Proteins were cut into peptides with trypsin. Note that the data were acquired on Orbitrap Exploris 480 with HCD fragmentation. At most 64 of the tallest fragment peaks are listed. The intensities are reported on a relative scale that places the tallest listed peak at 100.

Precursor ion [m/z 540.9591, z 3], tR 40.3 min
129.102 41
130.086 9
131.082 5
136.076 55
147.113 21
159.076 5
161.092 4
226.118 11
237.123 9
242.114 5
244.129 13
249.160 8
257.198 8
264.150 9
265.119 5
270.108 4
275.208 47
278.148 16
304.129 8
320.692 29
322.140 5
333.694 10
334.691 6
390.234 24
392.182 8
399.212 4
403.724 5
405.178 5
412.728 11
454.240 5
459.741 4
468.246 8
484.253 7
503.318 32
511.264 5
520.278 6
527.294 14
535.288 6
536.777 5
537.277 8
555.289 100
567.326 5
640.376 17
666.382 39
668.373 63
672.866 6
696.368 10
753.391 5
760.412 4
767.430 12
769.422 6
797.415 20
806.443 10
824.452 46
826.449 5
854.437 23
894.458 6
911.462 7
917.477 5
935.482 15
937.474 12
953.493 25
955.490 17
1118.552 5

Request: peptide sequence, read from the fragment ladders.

Precursor: m/z 540.9591; charge: 3+; neutral mass: 1619.855 Da.

Starting from water plus a proton (19.018), the y series reads from the C-terminus:
y1 147.113: +128.095 = K
y2 275.208: +128.095 = K
y3 390.234: +115.026 = D
y4 503.318: +113.084 = L/I
y5 666.382: +163.064 = Y
y6 767.430: +101.048 = T
y7 824.452: +57.022 = G
y8 953.493: +129.041 = E
The gap from the last y ion to the whole peptide (MH+) is 667.37, which corresponds to a gap that this step does not resolve

From the N-terminus, the b series, with one proton (1.007) as its origin:
b? 484.253: +483.246 = a gap that this step does not resolve
b? 555.289: +71.036 = A
b? 668.373: +113.084 = L/I
b? 797.415: +129.042 = E
b? 854.437: +57.022 = G
b? 955.490: +101.053 = T
b? 1118.552: +163.062 = Y

Partial sequence: [483.246]ALEGTYLDKK. Any L could be I.

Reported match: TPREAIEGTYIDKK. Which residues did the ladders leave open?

TPRE accounts for the 483.246 gap (calc. 483.244).
Total: 1619.852 Da calculated, 1619.855 Da from the precursor.

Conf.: 0.99
Assigned peaks:
b5 555.289
b6 668.373
immonium Y 136.076
y2 275.208
y7 824.452
y1-H2O 129.102
y5 666.382
y4 503.318
y8 953.493
y3 390.234
b8 854.437
y1 147.113
b7 797.415
a6 640.376
b9 955.490
b5++ 278.148
y8-H2O 935.482
a5 527.294
internal-DK 244.129
b9-H2O 937.474
y6 767.430
y7++ 412.728
y7-H2O 806.443
internal-PREAIE 696.368
y5++ 333.694
y1-NH3 130.086
internal-TY-CO 237.123
y8-H2O++ 468.246
b5-H2O 537.277
internal-GTY-H2O 304.129
y2-H2O 257.198
internal-YID 392.182
b4 484.253
a7 769.422
internal-YIDK 520.278
b6++ 334.691
b10 1118.552
internal-GTY 322.140
internal-PREA 454.240
internal-GT-CO 131.082
internal-PREAI 567.326
y7-H2O++ 403.724
internal-GT 159.076
internal-TY 265.119
b7++ 399.212
y13++ 760.412